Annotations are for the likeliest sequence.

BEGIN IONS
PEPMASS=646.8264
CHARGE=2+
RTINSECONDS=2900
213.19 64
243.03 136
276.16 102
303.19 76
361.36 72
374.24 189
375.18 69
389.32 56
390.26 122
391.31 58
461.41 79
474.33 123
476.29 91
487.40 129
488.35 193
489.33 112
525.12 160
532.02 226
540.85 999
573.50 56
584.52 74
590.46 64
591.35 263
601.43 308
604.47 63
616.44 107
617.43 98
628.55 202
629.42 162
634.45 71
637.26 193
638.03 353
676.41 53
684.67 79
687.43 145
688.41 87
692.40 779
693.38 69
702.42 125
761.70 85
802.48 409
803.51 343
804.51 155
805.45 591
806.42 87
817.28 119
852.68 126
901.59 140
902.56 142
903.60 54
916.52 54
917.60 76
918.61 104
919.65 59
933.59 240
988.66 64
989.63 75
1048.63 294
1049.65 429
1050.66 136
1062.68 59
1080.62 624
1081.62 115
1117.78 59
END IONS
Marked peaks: y9++ at 540.85; y6 at 692.40; y9 at 1080.62; y7 at 805.45; precursor-H2O++ at 638.03; b5 at 601.43; y5 at 591.35; y8 at 933.59; y9-H2O++ at 532.02; b4 at 488.35; b6 at 702.42; y9 iso1 at 1081.62; y4 at 476.29; y7 iso1 at 806.42; b5-NH3 at 584.52; y3 at 361.36; y6 iso1 at 693.38; b2 at 213.19; y10++ at 590.46; y9-H2O at 1062.68; a5 at 573.50; y8-NH3 at 916.52
Plausible peptides:
1. IVFQLTDDEGR (confidence 99%)
Chemical formula: C56H89N15O20
Calculated mass: 1291.6408 Da
Error: -2.0 ppm
Intensity explained: 50%
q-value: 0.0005
Neutral mass: 1291.638 Da

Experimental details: The sample: run type: fraction series; organism: Methanosaeta and Candidatus Velamenicoccus archaeovorus (enrichment culture); material: cells; medium: methanogenic medium with limonene as carbon source; fraction: gel slice 10. Cleavage enzyme: trypsin. Spectra were acquired by CID fragmentation; the instrument was LTQ Orbitrap Velos. Low-resolution MS/MS; allow 0.5 m/z on fragment masses.